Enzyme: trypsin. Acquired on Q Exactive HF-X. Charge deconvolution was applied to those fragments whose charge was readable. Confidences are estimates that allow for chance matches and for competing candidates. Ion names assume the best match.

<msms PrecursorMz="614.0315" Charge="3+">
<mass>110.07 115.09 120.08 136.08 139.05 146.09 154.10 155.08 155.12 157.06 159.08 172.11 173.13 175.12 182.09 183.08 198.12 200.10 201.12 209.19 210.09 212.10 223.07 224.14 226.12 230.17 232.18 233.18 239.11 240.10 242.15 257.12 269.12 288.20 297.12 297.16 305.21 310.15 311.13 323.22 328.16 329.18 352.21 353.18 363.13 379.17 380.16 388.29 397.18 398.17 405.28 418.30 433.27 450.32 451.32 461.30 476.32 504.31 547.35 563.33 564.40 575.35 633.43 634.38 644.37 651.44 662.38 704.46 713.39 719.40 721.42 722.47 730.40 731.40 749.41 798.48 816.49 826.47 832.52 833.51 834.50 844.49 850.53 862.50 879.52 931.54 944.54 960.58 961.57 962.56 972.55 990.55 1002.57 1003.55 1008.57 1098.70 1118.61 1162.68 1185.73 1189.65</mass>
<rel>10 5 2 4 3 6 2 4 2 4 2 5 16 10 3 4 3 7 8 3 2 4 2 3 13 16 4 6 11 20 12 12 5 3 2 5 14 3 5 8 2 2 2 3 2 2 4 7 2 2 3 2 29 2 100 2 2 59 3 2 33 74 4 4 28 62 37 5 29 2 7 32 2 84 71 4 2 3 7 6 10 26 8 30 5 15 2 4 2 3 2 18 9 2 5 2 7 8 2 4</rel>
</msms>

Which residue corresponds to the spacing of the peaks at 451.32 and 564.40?
The spacing of 113.08 matches leucine or isoleucine (L/I), whose residue mass is 113.08.

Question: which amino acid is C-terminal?
The residue is lysine (K).

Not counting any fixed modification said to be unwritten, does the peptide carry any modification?
Yes, the peptide carries a TMTpro tag on the N-terminus and a TMTpro tag on K12.

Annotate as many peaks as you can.
* 159.08 = int AS
* 172.11 = int QA-CO
* 173.13 = int SL-CO
* 200.10 = int QA
* 201.12 = int SL
* 242.15 = int LQ
* 257.12 = int QQ
* 305.21 = cleaved tag
* 328.16 = int QQA
* 329.18 = int SLQ
* 405.28 = a1
* 433.27 = b1
* 451.32 = y1
* 476.32 = a2
* 504.31 = b2
* 547.35 = a3
* 564.40 = y2
* 575.35 = b3
* 633.43 = y3-H2O
* 634.38 = a4
* 644.37 = b4-H2O
* 651.44 = y3
* 662.38 = b4
* 704.46 = y4-H2O
* 721.42 = a5
* 722.47 = y4
* 731.40 = b5-H2O
* 749.41 = b5
* 832.52 = y5-H2O
* 833.51 = y5-NH3
* 834.50 = a6
* 844.49 = b6-H2O
* 850.53 = y5
* 862.50 = b6
* 960.58 = y6-H2O
* 961.57 = y6-NH3
* 962.56 = a7
* 972.55 = b7-H2O
* 990.55 = b7
* 1118.61 = b8
* 1189.65 = b9

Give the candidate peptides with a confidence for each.
(+304.21)-QAASSLQQASLK(+304.21), confident, 99%